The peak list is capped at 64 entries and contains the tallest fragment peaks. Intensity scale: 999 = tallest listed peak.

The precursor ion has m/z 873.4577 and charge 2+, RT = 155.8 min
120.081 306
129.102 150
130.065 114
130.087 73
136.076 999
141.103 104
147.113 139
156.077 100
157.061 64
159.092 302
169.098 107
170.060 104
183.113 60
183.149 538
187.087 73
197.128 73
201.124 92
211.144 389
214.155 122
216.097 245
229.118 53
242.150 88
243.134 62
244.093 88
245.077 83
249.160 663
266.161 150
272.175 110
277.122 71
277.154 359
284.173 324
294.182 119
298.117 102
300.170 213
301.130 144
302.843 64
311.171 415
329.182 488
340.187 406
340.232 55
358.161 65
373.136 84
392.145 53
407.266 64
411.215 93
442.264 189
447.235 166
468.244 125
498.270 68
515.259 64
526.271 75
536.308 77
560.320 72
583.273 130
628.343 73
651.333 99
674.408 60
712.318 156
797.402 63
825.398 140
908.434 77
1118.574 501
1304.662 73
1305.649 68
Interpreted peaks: 147.113 (y1 +K) | 294.182 (y2 +F) | 407.266 (y3 +L) | 536.308 (y4 +E) | 651.333 (y5 +D) | 908.434 (y7 +EQ) | 1118.574 (y9 +PL) | 1304.662 (y10 +W) | 201.124 (b2 +LS) | 329.182 (b3 +Q) | 442.264 (b4 +L) | 628.343 (b5 +W) | 129.102 (y1-H2O) | 130.087 (y1-NH3) | 277.154 (y2-NH3) | 183.113 (b2-H2O) | 311.171 (b3-H2O) | 340.187 (int(PLE)) | 358.161 (int(DEL)) | 373.136 (int(EQD)) | 468.244 (int(PLEQ)) | 515.259 (int(SQLW)) | 583.273 (int(PLEQD)) | 712.318 (int(PLEQDE)) | 120.081 (imm(F)) | 159.092 (imm(W))
Potential peptides:
  LSQLWPLEQDELFK (confidence 99%)
Elemental formula: C82H124N18O24
Calculated mass: 1744.9036 Da
Precursor mass error: -1.6 ppm
Share of listed intensity explained: 43%
Backbone bonds with an ion: 10 of 13
Precursor neutral mass: 1744.901 Da
Order not shown by the fragments: L1-S2, P6-L7, E8-Q9

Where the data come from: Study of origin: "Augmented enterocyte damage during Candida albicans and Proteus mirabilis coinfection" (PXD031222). Species in the dataset: Candida albicans and Proteus mirabilis HI4320. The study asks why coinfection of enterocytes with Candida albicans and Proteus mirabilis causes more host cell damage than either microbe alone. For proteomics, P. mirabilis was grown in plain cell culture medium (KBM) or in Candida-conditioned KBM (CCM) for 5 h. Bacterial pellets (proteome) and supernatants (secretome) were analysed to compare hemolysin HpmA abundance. The sample: strain: HI4320; medium: KBM cell culture medium; treatment: none (unconditioned medium); time: 5 h. Digestion: trypsin. MS/MS acquired on Q Exactive HF.